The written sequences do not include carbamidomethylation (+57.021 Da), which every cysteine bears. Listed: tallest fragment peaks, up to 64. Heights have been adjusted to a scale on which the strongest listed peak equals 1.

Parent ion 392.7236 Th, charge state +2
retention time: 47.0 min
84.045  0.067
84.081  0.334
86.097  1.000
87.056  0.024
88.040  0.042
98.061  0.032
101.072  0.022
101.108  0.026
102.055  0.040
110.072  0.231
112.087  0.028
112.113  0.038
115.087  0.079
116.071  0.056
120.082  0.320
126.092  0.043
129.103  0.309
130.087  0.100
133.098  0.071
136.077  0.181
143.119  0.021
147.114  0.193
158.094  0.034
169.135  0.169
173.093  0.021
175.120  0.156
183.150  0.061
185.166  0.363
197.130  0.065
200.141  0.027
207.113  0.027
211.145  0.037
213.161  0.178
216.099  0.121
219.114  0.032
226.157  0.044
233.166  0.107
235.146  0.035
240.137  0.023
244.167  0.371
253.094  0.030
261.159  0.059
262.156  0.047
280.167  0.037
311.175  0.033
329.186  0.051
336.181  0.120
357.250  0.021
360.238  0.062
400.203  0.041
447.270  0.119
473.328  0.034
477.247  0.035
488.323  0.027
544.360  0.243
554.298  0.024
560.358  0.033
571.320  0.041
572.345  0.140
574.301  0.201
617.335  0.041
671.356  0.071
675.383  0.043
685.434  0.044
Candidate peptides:
#1 IPPSGWK: 90%
Mods: none
Formula: C38H57N9O9
Precursor mass error: +6.0 ppm
Matched intensity: 37%
Backbone bonds with an ion: 4 of 6
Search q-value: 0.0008
Taxon: Bombyx mori
Order not shown by the fragments: S4-W6
Peaks accounted for:
imm(K-NH3)	84.081
imm(L/I)	86.097
imm(K)	101.108
y1-H2O+	129.103
y1-NH3+	130.087
y1+	147.114
a2+	183.150
b2+	211.145
y6++	336.181
y4+	477.247
y5+	574.301
y6+	671.356
Likely also present: KIM[+15.9949]IDLSGKR [z=3] - y1+ 175.120, y3+ 360.238, y4+ 447.270, y5+ 560.358, b5+ 617.335, y6+ 675.383

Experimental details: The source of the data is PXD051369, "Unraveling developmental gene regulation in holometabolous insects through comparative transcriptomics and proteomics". In terms of species, the sample is from Bombyx mori. Conditions of this sample: material: whole animal; time: egg, freshly laid (white); stage: egg. The proteins were cleaved with trypsin. Spectra were recorded on Orbitrap Exploris 480 using HCD fragmentation.